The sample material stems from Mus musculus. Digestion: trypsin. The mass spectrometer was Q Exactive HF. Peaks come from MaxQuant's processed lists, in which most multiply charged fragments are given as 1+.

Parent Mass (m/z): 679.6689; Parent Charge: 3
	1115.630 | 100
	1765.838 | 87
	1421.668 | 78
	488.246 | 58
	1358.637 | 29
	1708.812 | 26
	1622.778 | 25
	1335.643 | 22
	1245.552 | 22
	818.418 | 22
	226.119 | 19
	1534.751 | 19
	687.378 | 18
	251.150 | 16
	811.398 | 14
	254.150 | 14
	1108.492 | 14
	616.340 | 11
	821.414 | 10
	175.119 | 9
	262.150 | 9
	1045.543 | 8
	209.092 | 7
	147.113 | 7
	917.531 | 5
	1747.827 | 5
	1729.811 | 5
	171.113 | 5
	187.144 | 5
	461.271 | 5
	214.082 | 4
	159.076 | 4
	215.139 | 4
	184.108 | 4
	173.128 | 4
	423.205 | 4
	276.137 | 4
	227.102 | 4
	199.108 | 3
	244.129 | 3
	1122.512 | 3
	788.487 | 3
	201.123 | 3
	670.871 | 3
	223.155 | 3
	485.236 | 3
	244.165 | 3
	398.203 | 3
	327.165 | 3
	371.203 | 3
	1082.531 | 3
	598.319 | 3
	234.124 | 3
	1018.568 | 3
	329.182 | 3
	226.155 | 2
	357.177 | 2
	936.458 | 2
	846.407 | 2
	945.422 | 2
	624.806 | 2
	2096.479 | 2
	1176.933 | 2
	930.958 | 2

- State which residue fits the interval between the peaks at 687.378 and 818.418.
  For a gap of 131.040, the match is methionine (M), with residue mass 131.040.

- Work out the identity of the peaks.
  y1 +R	175.119
y2 +S	262.150
y4 +PE	488.246
y6 +AK	687.378
y7 +M	818.418
y9 +NL	1045.543
y14	1534.751
y15(2+) +S	811.398
y16 +S	1708.812
y17 +G	1765.838
b2 +GT	159.076
b4 +IG	329.182
b15	1421.668
y17-18	1747.827
y18-18(2+)	930.958
b3-18	254.150
b5-18	398.203
b6-18	485.236
b7-18	598.319
a3	244.165
internal IG	171.113
internal SL-28	173.128
internal TI-28	187.144
internal PE-28	199.108
internal SL	201.123
internal PE-18	209.092
internal TI	215.139
internal KP	226.155
internal PE	227.102

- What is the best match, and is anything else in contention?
  GTIGSSLSSSDNLMAKPESR
Confidence in the match: confident, 99%

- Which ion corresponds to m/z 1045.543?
  The peak at m/z 1045.543 is assigned to y9, which represents the last 9 residues (NLMAKPESR), charge 1+.